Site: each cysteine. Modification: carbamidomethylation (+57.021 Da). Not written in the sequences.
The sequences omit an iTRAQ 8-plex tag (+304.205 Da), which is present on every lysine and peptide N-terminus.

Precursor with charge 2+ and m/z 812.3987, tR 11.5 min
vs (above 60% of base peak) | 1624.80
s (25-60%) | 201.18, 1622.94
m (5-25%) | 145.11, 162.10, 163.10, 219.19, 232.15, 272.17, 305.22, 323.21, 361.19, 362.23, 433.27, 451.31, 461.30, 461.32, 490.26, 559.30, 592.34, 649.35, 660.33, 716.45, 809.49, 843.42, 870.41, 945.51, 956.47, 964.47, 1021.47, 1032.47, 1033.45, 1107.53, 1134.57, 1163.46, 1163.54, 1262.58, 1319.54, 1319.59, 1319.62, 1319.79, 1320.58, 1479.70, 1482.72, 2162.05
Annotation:
361.19: y3 +EGR
660.33: y6 +GIE
1032.47: y10
1262.58: y12 +VM
362.23: b1 +G
461.30: b2 +V
592.34: b3 +M
964.47: b7
1134.57: b9 +GI
Plausible peptides:
1. GVMGGEEGIEEGR, probability 0.99
Mods: only the fixed ones
Error: -3.0 ppm
Explained intensity: 20%
Backbone bonds with an ion: 6 of 12
Residues whose order the peaks leave open: G4-E7, G8-I9, E11-R13

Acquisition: The sample comes from Arachis hypogaea. Proteins were proteolysed with trypsin. Acquired on TripleTOF 5600.